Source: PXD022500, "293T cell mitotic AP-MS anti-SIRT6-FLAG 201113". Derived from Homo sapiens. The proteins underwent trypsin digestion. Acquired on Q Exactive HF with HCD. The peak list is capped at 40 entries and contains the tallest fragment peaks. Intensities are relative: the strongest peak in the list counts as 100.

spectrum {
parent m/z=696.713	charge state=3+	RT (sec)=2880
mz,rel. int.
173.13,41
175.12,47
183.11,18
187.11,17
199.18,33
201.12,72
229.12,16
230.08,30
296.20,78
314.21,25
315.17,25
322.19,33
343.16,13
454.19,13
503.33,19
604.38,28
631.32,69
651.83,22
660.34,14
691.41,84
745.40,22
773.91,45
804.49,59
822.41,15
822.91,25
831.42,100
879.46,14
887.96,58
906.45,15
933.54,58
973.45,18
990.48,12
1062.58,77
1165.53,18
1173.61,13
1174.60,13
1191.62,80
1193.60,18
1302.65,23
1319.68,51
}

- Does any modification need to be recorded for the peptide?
  Yes. What should be reported: deamidation on N5.

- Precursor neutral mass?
  First m/z − 1.00728, then × 3: 2087.117 Da.

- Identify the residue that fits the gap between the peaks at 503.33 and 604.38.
  The two peaks differ by 101.05; this matches threonine (T), residue mass 101.05.

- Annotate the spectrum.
  173.13	a2
175.12	y1
183.11	b2-H2O
201.12	b2
229.12	internal LN(+0.98)
230.08	internal N(+0.98)GG
296.20	b3-H2O
314.21	b3
343.16	internal LN(+0.98)GG
503.33	y4
604.38	y5
651.83	y11-NH3 2+
660.34	y11 2+
691.41	y6
745.40	y13 2+
773.91	y14 2+
804.49	y7
822.41	y15-H2O 2+
822.91	y15-NH3 2+
831.42	y15 2+
879.46	y16-NH3 2+
887.96	y16 2+
933.54	y8
1062.58	y9
1173.61	y10-H2O
1174.60	y10-NH3
1191.62	y10
1302.65	y11-NH3
1319.68	y11

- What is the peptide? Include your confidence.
  1. LSLLN(+0.98)GGLQEEELSTSLKR, secure, 99%

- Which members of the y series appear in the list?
  y1, y4, y5, y6, y7, y8, y9, y10, y11, y13, y14, y15 and y16.